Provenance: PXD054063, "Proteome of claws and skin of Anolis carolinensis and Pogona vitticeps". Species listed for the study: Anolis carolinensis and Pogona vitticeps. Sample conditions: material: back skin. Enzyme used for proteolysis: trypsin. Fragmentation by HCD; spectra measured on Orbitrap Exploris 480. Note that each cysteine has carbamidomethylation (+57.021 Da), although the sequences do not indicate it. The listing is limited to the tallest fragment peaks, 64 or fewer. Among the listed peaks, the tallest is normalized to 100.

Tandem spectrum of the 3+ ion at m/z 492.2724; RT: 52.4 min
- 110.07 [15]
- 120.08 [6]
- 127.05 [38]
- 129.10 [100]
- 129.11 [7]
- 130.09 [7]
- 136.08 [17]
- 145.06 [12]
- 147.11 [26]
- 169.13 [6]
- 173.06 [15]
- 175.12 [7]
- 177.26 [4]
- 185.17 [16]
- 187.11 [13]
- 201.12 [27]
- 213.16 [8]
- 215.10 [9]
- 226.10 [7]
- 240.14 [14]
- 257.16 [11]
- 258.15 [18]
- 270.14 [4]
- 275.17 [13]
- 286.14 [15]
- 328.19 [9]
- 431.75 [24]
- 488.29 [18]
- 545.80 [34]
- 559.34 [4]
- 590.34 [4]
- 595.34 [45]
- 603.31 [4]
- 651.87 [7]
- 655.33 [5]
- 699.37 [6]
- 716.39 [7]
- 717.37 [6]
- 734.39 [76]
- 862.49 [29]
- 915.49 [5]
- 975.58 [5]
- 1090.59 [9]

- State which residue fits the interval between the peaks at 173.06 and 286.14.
  Between the peaks lies a gap of 113.08, matching leucine or isoleucine (L/I), for which the residue mass is 113.08.

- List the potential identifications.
  1. GDIVDIKGMGTIQK, probability 0.99

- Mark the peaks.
  147.11 y1 +K; 275.17 y2 +Q; 734.39 y7; 862.49 y8 +K; 431.75 y8++; 975.58 y9 +I; 488.29 y9++; 1090.59 y10 +D; 545.80 y10++; 595.34 y11++ +V; 651.87 y12++ +I; 173.06 b2 +GD; 286.14 b3 +I; 129.10 y1-H2O; 130.09 y1-NH3; 257.16 y2-H2O; 716.39 y7-H2O; 717.37 y7-NH3; 145.06 a2; 258.15 a3; 185.17 int IV-CO; 187.11 int VD-CO; 213.16 int IV; 215.10 int VD; 328.19 int DIV

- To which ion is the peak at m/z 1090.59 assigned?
  What appears at m/z 1090.59 is y10, namely the last 10 residues (DIKGMGTIQK), charge 1+.